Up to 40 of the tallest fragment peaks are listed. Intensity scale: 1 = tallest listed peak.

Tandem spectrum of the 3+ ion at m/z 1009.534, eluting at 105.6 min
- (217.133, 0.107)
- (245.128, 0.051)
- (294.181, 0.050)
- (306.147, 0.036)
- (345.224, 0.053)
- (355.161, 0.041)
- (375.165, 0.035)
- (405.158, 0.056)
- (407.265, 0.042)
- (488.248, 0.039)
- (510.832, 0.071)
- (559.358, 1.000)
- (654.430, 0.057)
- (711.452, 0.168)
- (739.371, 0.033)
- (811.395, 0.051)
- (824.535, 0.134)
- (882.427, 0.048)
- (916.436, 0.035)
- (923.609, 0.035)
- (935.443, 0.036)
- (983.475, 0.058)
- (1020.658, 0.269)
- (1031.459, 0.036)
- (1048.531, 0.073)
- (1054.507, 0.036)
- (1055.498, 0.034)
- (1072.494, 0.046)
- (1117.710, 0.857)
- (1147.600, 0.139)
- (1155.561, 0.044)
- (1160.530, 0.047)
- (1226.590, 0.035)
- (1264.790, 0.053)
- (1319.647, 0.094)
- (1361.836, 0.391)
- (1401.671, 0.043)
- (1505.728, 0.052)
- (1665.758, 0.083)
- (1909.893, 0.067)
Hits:
* SAFSLEDGKLVGDWC(+57.02)PFPPVLGPLVLGR 0.99
Matched intensity: 87%
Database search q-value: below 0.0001
Organism: Ectocarpus siliculosus
Order not fixed by the main ion series: S1-F3, S4-K9, G12-D13, P23-V25, L26-R28
Fragment ions:
- (217.133, 0.107) [internal PF-28]
- (245.128, 0.051) [internal PF]
- (294.181, 0.050) [internal PPV]
- (306.147, 0.036) [b3]
- (345.224, 0.053) [y3]
- (355.161, 0.041) [unknown]
- (375.165, 0.035) [b4-18]
- (405.158, 0.056) [internal C(+57.02)PF]
- (407.265, 0.042) [internal PPVL]
- (488.248, 0.039) [b5-18]
- (510.832, 0.071) [y10^2+]
- (559.358, 1.000) [y11^2+]
- (654.430, 0.057) [y6]
- (711.452, 0.168) [y7]
- (739.371, 0.033) [unknown]
- (811.395, 0.051) [unknown]
- (824.535, 0.134) [y8]
- (882.427, 0.048) [unknown]
- (916.436, 0.035) [unknown]
- (923.609, 0.035) [y9]
- (935.443, 0.036) [b9]
- (983.475, 0.058) [unknown]
- (1020.658, 0.269) [y10]
- (1031.459, 0.036) [unknown]
- (1048.531, 0.073) [b10]
- (1054.507, 0.036) [unknown]
- (1055.498, 0.034) [unknown]
- (1072.494, 0.046) [unknown]
- (1117.710, 0.857) [y11]
- (1147.600, 0.139) [b11]
- (1155.561, 0.044) [unknown]
- (1160.530, 0.047) [unknown]
- (1226.590, 0.035) [unknown]
- (1264.790, 0.053) [y12]
- (1319.647, 0.094) [b13]
- (1361.836, 0.391) [y13]
- (1401.671, 0.043) [unknown]
- (1505.728, 0.052) [b14]
- (1665.758, 0.083) [b15]
- (1909.893, 0.067) [b17]

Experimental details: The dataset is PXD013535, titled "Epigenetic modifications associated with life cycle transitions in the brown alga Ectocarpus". This one is from Ectocarpus siliculosus. Recorded for this sample: strain: Ec32; material: histones from isolated nuclei; extract: acid-extracted histones, SDS-PAGE gel band, protease digest. The protein sample was treated with trypsin for digestion. MS/MS on Q Exactive HF-X, fragmentation by HCD.